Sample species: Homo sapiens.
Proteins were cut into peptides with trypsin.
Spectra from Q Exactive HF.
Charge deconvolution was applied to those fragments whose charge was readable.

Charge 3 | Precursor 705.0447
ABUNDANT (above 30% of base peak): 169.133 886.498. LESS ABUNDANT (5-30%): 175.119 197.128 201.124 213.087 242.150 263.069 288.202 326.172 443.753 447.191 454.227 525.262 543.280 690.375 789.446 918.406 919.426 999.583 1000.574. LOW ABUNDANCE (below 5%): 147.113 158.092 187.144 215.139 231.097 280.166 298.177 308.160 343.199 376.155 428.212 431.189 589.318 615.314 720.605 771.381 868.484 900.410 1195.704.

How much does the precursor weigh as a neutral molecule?
2112.112 Da, i.e. (m/z − 1.00728) × 3.

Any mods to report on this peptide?
Yes, as follows: oxidation on M8.

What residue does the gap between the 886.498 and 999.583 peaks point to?
For a gap of 113.085, the match is leucine or isoleucine (L/I), with residue mass 113.084.

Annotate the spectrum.
y_1 +R (175.119); y_2 +I (288.202); y_6 (690.375); y_7 +V (789.446); y_8 +P (886.498); y_8^2+ (443.753); y_9 +L (999.583); y_11 +PV (1195.704); b_2 +ET (231.097); b_5 +LQA (543.280); b_7 +LD (771.381); y_1-17 (158.092); y_8-18 (868.484); b_2-18 (213.087); b_3-18 (326.172); b_4-18 (454.227); b_5-18 (525.262); b_8-18 (900.410); int(PV-28) (169.133); int(TL-28) (187.144); int(PV) (197.128); int(VT) (201.124); int(TL) (215.139); int(LQ) (242.150); int(DM[+15.9949]) (263.069); int(PVT-18) (280.166); int(PVT) (298.177); int(TLQ) (343.199); int(LDM[+15.9949]) (376.155); int(QALD) (428.212); int(ALDM[+15.9949]) (447.191)

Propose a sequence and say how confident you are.
1) ETLQALDM[+15.9949]PVLPVTATEIR (0.99)

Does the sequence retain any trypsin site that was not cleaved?
Missed cleavages: none.

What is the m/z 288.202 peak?
It is y_2 at m/z 288.202: the last 2 residues (IR), charge 1+.

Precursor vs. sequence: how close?
m/z calculated: 705.0452. Resulting error: -0.7 ppm.